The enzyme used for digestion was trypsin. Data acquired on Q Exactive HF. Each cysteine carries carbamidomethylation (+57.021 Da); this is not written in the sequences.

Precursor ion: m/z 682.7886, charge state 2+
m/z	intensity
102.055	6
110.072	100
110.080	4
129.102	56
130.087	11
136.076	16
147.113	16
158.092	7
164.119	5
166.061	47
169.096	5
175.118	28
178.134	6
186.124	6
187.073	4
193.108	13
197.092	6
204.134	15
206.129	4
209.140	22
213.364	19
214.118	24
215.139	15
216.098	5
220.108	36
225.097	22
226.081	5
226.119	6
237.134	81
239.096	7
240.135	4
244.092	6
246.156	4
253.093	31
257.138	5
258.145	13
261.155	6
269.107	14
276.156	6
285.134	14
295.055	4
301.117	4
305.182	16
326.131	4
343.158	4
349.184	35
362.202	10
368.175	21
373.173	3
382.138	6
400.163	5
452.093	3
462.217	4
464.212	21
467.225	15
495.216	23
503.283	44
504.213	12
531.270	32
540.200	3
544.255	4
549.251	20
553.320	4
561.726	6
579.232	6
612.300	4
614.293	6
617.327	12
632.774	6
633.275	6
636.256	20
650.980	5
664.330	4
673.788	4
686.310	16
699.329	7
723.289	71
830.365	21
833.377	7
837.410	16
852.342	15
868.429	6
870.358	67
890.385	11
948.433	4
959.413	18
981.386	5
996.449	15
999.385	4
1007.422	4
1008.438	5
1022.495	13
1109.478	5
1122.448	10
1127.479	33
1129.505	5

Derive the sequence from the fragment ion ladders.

At charge 2+, a precursor m/z of 682.7886 gives a neutral mass of 1363.563 Da.

y series, read from the C-terminus, beginning at water plus a proton (19.018):
y1 175.118: +156.100 = R
y3 349.184: +174.066 = possibly S + S
y4 464.212: +115.028 = D
y5 579.232: +115.020 = D
y6 636.256: +57.024 = G
y7 723.289: +87.033 = S
y8 870.358: +147.069 = F
y9 1007.422: +137.064 = H
y10 1122.448: +115.026 = D
The gap from the last y ion to the whole peptide (MH+) is 242.12, which corresponds to perhaps E + L/I, or K + N (order unknown)

Sequence with mass gaps: [242.12]DHFSGDD[174.066]R.

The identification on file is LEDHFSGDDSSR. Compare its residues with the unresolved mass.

- LE: calculated 242.127, observed 242.12
- SS: calculated 174.064, observed 174.066
Total: 1363.564 Da calculated, 1363.563 Da from the precursor.

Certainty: firm, 99%
Fragment assignments: 175.118: y1, 349.184: y3, 464.212: y4, 579.232: y5, 636.256: y6, 723.289: y7, 870.358: y8, 1007.422: y9, 504.213: y9(2+), 1122.448: y10, 561.726: y10(2+), 495.216: b4, 158.092: y1-NH3, 852.342: y8-H2O, 215.139: a2, 467.225: a4, 673.788: parent-H2O(2+), 382.138: internal-EDH, 400.163: internal-DHF, 102.055: immonium E, 110.072: immonium H
Likely co-fragmented peptide: VHMYFHSGEEK, 2+, precursor 682.31. Ions: 147.113: y1, 237.134: b2, 276.156: y2, 368.175: b3, 462.217: y4, 549.251: y5, 686.310: y6, 833.377: y7, 959.413: b8, 1127.479: y9